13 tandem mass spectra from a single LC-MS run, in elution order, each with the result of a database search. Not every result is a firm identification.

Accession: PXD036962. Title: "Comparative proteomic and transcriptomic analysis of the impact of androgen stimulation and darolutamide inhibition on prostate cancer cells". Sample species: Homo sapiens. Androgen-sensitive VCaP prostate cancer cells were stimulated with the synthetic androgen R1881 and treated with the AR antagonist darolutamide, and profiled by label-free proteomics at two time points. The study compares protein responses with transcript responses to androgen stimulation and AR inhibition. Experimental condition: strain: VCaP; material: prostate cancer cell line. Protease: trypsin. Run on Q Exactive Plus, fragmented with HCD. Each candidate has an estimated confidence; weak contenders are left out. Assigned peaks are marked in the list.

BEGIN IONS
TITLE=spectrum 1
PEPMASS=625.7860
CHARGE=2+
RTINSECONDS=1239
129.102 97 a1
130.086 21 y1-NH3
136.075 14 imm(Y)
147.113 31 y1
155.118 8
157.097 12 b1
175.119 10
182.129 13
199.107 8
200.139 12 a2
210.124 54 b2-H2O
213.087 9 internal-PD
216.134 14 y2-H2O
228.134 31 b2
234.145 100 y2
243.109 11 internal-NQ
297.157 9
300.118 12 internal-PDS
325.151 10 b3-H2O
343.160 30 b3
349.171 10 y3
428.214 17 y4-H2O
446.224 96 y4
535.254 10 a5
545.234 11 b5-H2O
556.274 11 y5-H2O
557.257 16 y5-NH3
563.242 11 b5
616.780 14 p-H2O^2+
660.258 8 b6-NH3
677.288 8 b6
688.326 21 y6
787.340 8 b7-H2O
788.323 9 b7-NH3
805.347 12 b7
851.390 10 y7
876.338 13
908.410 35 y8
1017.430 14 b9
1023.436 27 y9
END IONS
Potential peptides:
1. [Formyl]-KADGYNQPDSK [90%]
PTMs: formylation on the N-terminus
Monoisotopic mass: 1249.5575 Da
Share of listed intensity explained: 93%

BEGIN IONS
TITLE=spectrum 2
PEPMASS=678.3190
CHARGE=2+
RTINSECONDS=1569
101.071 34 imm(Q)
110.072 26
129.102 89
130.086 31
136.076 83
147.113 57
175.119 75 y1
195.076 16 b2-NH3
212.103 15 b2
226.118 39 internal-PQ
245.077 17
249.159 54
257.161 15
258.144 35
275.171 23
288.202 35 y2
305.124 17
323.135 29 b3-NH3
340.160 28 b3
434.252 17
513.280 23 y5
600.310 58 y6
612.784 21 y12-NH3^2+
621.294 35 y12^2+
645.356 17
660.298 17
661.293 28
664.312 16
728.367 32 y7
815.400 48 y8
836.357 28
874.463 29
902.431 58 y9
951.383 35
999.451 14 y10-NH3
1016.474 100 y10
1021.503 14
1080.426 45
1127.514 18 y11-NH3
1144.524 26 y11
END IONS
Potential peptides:
1. NPQNSSQSAD[Dehydrated]GLR [80%]
2. anything else [20%]

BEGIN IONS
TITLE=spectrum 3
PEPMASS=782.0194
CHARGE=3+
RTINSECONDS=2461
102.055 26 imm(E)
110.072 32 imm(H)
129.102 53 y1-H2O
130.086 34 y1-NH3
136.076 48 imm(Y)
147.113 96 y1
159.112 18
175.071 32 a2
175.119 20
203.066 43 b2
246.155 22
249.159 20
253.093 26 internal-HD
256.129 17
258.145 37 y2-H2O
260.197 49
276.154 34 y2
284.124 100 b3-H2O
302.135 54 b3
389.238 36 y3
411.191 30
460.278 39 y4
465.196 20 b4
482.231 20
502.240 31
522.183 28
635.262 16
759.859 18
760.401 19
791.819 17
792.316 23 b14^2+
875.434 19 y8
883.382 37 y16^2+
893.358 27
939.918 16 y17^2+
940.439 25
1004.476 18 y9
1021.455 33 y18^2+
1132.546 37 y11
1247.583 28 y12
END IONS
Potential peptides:
1. DSVYIHDHEN[Deamidated]GAEDSNVALEK selected as M+1 [90%]
PTMs: deamidation on N10
Monoisotopic mass: 2342.0299 Da
Share of listed intensity explained: 71%

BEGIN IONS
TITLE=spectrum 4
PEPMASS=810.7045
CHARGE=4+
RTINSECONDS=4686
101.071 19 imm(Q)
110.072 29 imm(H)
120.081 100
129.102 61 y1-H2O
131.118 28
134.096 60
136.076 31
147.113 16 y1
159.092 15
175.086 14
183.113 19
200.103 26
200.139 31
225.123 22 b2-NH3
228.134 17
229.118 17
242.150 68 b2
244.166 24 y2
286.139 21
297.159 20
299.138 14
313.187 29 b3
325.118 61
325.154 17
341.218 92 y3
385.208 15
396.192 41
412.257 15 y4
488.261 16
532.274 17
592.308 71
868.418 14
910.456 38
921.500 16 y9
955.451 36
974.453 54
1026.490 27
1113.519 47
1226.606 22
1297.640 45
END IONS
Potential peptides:
1. IQAQLALKPGLIGNANM[Oxidation]VGLANLHAMGIAPPK selected as M+2 [20%]
2. IQAQLALKPGLIGNAN[Deamidated]M[Oxidation]VGLANLHAMGIAPPK selected as M+1 [10%]
3. IQAQLALKPGLIGN[Deamidated]ANM[Oxidation]VGLANLHAMGIAPPK selected as M+1 [10%]
4. IQAQLALKPGLIGNANM[Oxidation]VGLAN[Deamidated]LHAMGIAPPK selected as M+1 [10%]
5. anything else [50%]
A deamidated peptide is hard to tell from a heavier isotope of the unmodified one.

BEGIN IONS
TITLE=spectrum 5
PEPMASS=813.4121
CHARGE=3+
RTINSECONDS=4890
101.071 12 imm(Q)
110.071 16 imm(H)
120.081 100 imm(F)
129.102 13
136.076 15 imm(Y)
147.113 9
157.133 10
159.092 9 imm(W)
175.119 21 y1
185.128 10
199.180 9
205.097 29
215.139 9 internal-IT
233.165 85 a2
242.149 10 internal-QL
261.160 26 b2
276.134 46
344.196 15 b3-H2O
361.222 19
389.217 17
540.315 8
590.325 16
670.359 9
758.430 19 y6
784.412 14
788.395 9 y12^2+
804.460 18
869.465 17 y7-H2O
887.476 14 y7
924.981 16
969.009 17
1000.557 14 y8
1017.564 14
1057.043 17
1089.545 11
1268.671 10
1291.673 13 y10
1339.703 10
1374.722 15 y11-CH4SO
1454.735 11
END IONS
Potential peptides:
1. FITATGGTLHM[Oxidation]YQLEGLNWLR selected as M+1 [90%]
PTMs: oxidation on M11
Monoisotopic mass: 2436.2260 Da
Share of listed intensity explained: 56%

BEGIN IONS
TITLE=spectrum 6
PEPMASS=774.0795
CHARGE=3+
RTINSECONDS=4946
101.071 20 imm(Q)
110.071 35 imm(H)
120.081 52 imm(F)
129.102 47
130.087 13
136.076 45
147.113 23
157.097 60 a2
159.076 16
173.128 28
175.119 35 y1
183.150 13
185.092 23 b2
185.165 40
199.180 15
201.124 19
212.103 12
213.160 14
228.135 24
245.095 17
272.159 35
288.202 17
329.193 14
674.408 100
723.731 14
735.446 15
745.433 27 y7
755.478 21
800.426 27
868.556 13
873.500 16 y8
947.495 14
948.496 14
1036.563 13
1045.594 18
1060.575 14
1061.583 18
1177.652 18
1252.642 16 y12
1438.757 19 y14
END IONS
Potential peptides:
1. SPPM[Oxidation]INLISVGGQHQGVFGLPR [75%]
2. anything else [25%]

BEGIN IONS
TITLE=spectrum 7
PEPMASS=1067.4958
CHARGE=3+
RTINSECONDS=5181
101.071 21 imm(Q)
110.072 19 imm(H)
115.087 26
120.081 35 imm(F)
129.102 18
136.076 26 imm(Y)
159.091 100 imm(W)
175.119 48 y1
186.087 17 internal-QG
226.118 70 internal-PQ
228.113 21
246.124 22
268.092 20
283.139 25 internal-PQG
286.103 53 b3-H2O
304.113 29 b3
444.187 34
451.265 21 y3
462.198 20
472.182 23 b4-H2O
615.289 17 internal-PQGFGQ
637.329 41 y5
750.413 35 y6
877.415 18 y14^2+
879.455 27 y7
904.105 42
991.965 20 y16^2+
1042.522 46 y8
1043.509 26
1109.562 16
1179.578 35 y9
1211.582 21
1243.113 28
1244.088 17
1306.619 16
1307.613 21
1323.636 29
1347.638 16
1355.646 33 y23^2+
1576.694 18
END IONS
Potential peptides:
1. ESSWPQGFGQLTQLGM[Oxidation]EQHYELGEYIR selected as M+1 [70%]
2. ESSWPQ[Deamidated]GFGQLTQLGM[Oxidation]EQHYELGEYIR [15%]
3. anything else [15%]

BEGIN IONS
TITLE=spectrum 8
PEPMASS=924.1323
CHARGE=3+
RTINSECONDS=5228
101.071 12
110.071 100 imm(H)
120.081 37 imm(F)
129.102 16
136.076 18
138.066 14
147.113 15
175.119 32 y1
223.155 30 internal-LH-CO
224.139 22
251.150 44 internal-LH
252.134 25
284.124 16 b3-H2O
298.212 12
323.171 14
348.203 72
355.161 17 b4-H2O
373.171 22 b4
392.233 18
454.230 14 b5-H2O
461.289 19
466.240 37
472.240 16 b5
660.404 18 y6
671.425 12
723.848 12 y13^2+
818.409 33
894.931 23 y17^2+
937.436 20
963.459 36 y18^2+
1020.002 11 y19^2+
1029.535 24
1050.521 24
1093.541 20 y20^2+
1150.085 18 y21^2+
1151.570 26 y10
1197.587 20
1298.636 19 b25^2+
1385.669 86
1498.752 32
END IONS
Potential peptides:
1. ETAAVIFLHGLGDTGHSW[Dioxidation]ADALSTIR [35%]
2. anything else [65%]

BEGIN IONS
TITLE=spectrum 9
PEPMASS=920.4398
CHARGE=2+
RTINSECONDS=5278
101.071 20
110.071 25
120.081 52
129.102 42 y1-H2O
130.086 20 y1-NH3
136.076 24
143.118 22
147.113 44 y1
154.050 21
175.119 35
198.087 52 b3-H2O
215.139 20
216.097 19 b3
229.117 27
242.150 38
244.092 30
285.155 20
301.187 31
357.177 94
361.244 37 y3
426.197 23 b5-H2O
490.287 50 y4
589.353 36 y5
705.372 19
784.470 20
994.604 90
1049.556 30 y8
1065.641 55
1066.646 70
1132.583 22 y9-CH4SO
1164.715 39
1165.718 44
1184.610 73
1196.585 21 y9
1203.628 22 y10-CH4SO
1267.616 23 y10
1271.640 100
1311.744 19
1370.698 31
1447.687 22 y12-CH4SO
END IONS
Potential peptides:
1. GTGLDEAM[Oxidation]EW[Dioxidation]LVETLK [85%]
2. anything else [15%]
PTMs: oxidation on M8 and dioxidation on W10
Monoisotopic mass: 1838.8608 Da
Share of listed intensity explained: 31%

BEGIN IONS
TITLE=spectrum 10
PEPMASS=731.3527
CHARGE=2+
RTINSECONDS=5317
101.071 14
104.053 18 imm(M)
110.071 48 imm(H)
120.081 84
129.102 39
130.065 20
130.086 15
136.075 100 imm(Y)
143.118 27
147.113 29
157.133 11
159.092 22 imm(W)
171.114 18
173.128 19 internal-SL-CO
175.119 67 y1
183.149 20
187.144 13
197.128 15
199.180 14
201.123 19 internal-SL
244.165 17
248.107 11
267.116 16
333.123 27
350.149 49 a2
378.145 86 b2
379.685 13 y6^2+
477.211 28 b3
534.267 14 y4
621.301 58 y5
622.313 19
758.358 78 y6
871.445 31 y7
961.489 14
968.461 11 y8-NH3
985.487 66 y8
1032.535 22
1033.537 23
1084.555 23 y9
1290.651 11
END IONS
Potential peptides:
1. [Formyl]-WYVNLHSLMDR [90%]
PTMs: formylation on the N-terminus
Monoisotopic mass: 1460.6871 Da
Share of listed intensity explained: 61%

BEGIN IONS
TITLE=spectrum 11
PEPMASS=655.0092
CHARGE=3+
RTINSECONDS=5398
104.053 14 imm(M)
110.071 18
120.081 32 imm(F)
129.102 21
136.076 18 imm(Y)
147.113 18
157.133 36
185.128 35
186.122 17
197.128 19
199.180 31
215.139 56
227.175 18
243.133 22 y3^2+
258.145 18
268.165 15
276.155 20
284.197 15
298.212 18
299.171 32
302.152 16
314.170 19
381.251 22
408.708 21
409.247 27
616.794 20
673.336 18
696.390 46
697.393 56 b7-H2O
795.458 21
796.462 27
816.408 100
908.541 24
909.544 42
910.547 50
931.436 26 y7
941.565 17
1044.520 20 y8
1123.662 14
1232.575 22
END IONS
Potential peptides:
1. TAQLTSLAMLMLDSFYR selected as M+2 [40%]
2. anything else [60%]

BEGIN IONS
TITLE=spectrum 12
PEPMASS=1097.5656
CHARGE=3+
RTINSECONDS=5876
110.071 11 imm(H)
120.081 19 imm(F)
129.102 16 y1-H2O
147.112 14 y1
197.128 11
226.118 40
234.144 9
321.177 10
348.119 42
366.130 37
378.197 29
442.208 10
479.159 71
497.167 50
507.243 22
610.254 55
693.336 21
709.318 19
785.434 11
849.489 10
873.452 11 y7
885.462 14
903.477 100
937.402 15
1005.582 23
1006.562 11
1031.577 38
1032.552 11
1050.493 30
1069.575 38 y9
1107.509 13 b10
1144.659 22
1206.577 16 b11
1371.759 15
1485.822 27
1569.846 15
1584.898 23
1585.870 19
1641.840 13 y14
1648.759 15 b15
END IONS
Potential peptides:
1. VHQVANSQDQVLEAEPQFSLPVFAFIM[Oxidation]TK selected as M+1 [60%]
2. anything else [40%]

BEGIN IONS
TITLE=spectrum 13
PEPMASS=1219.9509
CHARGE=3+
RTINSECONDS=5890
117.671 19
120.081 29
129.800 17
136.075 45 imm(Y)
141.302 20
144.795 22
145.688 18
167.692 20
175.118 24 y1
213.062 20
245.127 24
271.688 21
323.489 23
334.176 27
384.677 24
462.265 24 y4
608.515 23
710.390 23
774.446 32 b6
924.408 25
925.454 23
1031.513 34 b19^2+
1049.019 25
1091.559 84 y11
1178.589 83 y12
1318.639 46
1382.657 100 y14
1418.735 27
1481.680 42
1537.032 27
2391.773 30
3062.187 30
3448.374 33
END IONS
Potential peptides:
1. LRDLLYAQGLGDITDMTNALVGM[Oxidation]SPSSSLSALSSR selected as M+2 [60%]
2. anything else [40%]